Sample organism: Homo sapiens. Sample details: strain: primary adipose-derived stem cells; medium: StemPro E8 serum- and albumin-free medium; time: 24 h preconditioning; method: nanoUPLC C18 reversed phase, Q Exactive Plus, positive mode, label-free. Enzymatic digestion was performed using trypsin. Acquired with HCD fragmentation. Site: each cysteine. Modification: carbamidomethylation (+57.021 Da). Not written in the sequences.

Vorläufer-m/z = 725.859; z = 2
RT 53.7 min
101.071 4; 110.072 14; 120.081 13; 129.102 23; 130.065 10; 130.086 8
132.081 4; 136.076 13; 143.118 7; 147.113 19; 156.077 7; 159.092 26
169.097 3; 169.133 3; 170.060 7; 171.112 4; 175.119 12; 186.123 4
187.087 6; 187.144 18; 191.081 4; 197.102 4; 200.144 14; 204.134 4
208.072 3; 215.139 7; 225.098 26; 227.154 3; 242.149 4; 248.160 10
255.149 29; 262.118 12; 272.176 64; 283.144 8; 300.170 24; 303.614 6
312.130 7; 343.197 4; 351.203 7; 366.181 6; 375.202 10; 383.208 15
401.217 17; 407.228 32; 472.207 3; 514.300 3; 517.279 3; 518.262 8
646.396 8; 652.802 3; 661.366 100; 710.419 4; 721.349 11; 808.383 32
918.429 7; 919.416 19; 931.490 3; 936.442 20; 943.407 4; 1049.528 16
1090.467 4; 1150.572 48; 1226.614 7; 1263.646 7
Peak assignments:
m/z 147.113: y1
m/z 407.228: y3
m/z 721.349: y6
m/z 808.383: y7
m/z 936.442: y8
m/z 1049.528: y9
m/z 1150.572: y10
m/z 1263.646: y11
m/z 300.170: b2
m/z 401.217: b3
m/z 514.300: b4
m/z 129.102: y1-H2O
m/z 130.086: y1-NH3
m/z 517.279: y4-H2O
m/z 518.262: y4-NH3
m/z 918.429: y8-H2O
m/z 919.416: y8-NH3
m/z 383.208: b3-H2O
m/z 272.176: a2
m/z 187.144: LT-CO internal
m/z 215.139: LT internal
m/z 242.149: IQ internal
m/z 343.197: TIQ internal
m/z 101.071: imm. Q
m/z 136.076: imm. Y
m/z 159.092: imm. W
Best candidate: WLTIQSGEQPYK at M+1, probability 0.90
Modifications: none
Elemental formula: C67H100N16O20
Monoisotopic mass: 1448.7300 Da
Bond coverage: 8 of 11